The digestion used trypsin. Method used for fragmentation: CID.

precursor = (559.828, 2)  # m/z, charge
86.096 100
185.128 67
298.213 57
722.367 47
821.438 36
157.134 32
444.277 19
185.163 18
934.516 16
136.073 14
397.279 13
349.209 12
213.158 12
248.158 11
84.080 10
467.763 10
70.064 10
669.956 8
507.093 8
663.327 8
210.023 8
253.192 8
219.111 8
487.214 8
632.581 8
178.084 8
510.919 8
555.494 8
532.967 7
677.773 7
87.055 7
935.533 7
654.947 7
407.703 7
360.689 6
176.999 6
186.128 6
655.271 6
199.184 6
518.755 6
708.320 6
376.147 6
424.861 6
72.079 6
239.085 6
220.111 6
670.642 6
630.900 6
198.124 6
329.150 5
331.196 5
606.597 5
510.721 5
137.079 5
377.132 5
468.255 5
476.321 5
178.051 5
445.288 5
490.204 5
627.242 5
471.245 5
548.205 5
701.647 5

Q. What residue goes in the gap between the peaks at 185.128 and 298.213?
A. The step is 113.085; leucine or isoleucine (L/I) has residue mass 113.084 and matches it.

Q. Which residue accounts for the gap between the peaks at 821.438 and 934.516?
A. The difference is 113.078, which corresponds to leucine or isoleucine (L/I), residue mass 113.084.

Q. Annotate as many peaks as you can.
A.
y2+	248.158
y4+	444.277
y6+	722.367
y7+	821.438
y8+	934.516
y8++	467.763
b2+	185.128
b3+	298.213
b4+	397.279
a2+	157.134
internal LV-CO	185.163
internal LV	213.158
internal YDP	376.147
immonium P	70.064
immonium V	72.079
immonium K-NH3	84.080
immonium L/I	86.096
immonium Y	136.073

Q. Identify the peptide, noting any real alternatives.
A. ALLVYDPVTK
Est. probability: 98%
Other contenders: none in contention